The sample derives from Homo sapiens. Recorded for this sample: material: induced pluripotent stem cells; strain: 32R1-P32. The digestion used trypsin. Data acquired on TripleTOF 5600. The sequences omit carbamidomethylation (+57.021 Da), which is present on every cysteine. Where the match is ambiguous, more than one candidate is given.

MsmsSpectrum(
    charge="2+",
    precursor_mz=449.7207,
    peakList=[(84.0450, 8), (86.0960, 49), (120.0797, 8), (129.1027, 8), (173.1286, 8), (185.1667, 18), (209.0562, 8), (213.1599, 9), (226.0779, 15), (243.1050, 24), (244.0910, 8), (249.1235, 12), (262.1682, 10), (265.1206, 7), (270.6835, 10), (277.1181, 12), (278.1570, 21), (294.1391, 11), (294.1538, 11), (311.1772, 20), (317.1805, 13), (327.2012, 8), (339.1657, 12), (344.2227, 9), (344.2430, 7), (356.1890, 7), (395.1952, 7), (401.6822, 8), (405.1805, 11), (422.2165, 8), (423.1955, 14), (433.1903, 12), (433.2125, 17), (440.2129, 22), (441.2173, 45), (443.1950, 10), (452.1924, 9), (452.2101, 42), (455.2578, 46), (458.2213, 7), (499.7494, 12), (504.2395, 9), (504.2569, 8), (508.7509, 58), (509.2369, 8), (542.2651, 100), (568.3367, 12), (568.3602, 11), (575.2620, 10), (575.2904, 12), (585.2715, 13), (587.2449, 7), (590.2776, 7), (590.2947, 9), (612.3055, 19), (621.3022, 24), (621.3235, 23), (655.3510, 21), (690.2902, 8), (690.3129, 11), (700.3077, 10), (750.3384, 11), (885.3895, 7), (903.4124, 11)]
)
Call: ENITYMK
Posterior probability: 90%
Calculated mass: 897.4266 Da
Explained intensity: 31%
Bond coverage: 4 of 6
Organism: Homo sapiens
Order taken from the database: E1-N2, M6-K7
Identified fragments: imm(E-H2O) (84.05) | imm(L/I) (86.10) | y1-H2O (129.10) | b2-H2O (226.08) | b2 (244.09) | y2 (278.16) | b3-H2O (339.17) | b4-H2O (440.21) | y3 (441.22) | b4 (458.22) | y4 (542.27) | y5 (655.35)